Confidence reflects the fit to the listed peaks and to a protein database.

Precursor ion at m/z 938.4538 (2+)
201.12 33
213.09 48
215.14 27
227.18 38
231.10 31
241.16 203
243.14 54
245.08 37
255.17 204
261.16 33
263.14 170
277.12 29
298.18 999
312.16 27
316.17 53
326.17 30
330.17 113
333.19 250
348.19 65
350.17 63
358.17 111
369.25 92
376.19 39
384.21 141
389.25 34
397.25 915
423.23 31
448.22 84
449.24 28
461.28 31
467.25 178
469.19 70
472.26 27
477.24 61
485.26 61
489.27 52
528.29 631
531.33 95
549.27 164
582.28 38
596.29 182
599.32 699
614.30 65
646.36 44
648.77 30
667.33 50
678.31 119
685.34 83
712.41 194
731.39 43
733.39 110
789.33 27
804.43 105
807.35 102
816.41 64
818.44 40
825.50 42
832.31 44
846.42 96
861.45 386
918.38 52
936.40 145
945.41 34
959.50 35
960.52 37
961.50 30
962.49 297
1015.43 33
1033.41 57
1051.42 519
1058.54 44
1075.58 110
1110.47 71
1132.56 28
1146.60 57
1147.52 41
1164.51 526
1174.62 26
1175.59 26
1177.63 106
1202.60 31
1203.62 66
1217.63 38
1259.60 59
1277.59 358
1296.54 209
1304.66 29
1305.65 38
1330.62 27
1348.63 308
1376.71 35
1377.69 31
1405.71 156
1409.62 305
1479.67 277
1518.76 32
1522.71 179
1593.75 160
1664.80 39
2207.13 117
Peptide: (+27.99)-VLGVMALLDEEETDWK, 0.90
Mods: formylation on the N-terminus; Elemental formula: C83H130N18O29S; Error: -2.2 ppm; Share of listed intensity explained: 55%; Bonds covered: 13 of 15; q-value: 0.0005; Organism: Sordaria macrospora; Measured neutral mass: 1874.893 Da; Order taken from the database: V1-L2, W15-K16
Fragment matches: 213.09: int ET-H2O; 227.18: int LL; 231.10: int ET; 241.16: b2; 245.08: int DE; 298.18: b3; 316.17: y2-NH3; 333.19: y2; 369.25: a4; 397.25: b4; 448.22: y3; 528.29: b5; 549.27: y4; 599.32: b6; 678.31: y5; 712.41: b7; 807.35: y6; 918.38: y7-H2O; 936.40: y7; 1033.41: y8-H2O; 1051.42: y8; 1164.51: y9; 1277.59: y10; 1330.62: y11-H2O; 1348.63: y11; 1479.67: y12

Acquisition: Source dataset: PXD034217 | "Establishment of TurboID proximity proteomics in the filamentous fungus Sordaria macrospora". The analysed material came from Sordaria macrospora. Sample details: material: mycelium; medium: Sordaria Westergaard's medium with 50 nM biotin and 40 mg/L arginine; time: 4 days growth; treatment: biotin boost 10 µM, 30 min; extract: biotin affinity purification (Strep-Tactin). The digest was prepared with trypsin. The instrument in this experiment was Q Exactive HF. The peak lists were processed by MaxQuant, which moves fragments of known charge to their 1+ m/z.